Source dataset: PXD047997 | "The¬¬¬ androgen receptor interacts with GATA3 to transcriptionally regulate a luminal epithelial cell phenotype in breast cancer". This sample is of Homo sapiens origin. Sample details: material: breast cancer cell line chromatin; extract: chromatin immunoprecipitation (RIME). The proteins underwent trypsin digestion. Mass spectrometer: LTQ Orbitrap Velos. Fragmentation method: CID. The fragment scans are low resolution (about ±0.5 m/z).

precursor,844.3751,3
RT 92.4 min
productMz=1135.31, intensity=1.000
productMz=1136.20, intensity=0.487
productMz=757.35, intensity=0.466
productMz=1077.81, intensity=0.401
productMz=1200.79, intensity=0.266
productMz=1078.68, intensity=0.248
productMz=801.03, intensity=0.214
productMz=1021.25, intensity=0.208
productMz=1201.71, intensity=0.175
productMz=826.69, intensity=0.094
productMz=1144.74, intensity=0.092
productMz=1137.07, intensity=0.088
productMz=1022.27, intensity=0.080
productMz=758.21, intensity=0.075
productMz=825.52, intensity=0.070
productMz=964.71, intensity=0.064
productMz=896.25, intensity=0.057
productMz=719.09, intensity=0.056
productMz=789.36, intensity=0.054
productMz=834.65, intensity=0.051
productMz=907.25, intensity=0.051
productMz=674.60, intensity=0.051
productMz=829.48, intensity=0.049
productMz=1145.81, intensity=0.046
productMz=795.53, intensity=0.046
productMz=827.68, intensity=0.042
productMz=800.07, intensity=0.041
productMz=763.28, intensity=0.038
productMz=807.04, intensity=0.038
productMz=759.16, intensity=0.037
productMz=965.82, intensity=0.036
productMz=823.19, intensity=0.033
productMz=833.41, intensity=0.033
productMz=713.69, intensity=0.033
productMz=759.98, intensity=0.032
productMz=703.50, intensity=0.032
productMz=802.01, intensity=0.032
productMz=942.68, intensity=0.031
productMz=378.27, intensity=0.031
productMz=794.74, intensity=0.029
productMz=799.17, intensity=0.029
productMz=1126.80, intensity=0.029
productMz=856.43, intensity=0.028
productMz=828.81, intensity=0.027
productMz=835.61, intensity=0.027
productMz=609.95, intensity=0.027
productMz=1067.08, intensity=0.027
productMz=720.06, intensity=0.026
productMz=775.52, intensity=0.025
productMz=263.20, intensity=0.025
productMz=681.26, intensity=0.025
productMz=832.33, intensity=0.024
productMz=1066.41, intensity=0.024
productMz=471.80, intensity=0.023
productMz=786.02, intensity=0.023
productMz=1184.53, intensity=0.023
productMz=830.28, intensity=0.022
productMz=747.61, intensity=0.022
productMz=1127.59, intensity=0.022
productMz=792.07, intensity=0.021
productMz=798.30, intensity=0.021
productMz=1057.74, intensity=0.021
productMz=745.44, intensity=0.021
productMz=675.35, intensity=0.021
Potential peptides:
- DKPSGDTAAVFEEGGDVDDLLDMI with a sodium ion in place of a proton (+21.982 Da); the site is not settled, probable
From protein: X-ray repair cross-complementing protein 5 (XRCC5, P13010)
Taxon: Homo sapiens
Labelled peaks:
1135.31: b22^2
1077.81: b21^2
1200.79: b23^2
1021.25: b20^2
800.07: b16^2
378.27: y3
609.95: b12^2
263.20: y2
1184.53: y11